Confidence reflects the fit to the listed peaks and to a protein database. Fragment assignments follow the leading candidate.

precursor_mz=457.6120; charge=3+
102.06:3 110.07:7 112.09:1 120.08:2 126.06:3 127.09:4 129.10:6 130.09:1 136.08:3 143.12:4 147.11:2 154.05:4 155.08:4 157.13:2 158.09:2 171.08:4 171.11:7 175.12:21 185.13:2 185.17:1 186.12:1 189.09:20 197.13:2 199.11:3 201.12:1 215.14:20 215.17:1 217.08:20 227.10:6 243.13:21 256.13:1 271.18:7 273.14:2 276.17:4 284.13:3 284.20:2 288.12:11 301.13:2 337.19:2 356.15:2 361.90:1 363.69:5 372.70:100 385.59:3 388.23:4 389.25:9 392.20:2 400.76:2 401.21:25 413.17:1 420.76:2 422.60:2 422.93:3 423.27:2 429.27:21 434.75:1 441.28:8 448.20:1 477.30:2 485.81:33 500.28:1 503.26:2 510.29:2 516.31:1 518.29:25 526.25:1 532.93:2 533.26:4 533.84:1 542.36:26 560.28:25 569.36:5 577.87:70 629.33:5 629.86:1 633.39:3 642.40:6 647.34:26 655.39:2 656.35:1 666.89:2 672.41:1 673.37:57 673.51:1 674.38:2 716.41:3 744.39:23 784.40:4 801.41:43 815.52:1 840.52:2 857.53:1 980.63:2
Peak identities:
102.06: imm(E)
112.09: imm(R-NH3)
158.09: y1-NH3
175.12: y1
189.09: a2
217.08: b2
284.20: int LIG
288.12: b3
361.90: y9 3+
385.59: y10 3+
400.76: y6 2+
420.76: y7-NH3 2+
429.27: y7 2+
477.30: y8-NH3 2+
485.81: y8 2+
533.84: y9-NH3 2+
542.36: y9 2+
569.36: y10-NH3 2+
577.87: y10 2+
633.39: y11-H2O 2+
642.40: y11 2+
655.39: y5-NH3
672.41: y5
857.53: y7
Proposed peptide: SEALIGKEVLRR [0.99]
Modifications: none; Chemical formula: C59H107N19O18; Error: +7.3 ppm; Explained intensity: 33%; Backbone bonds with an ion: 8 of 11; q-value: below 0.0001; Protein's organism: Methanococcus maripaludis; Order taken from the database: E8-R11
Probably co-isolated: LGPEEITR (2+, m/z 457.75): b2 171.11, y2 276.17, y3 389.25, y4 518.29, b5 526.25, y5 647.34, y6 744.39, y7 801.41

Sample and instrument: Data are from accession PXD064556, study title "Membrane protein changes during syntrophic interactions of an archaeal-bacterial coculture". Species listed for the study: Nitratidesulfovibrio vulgaris str. Hildenborough and Methanococcus maripaludis S2. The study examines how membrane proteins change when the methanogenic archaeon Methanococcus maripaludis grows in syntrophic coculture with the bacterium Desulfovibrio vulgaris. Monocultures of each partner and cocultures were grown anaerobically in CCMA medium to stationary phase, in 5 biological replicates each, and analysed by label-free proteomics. The sample: material: whole cells; medium: CCMA medium, anaerobic, 37 °C; time: stationary phase. Proteins were subjected to digestion with trypsin. Instrument = Orbitrap Exploris 480; fragmentation = HCD.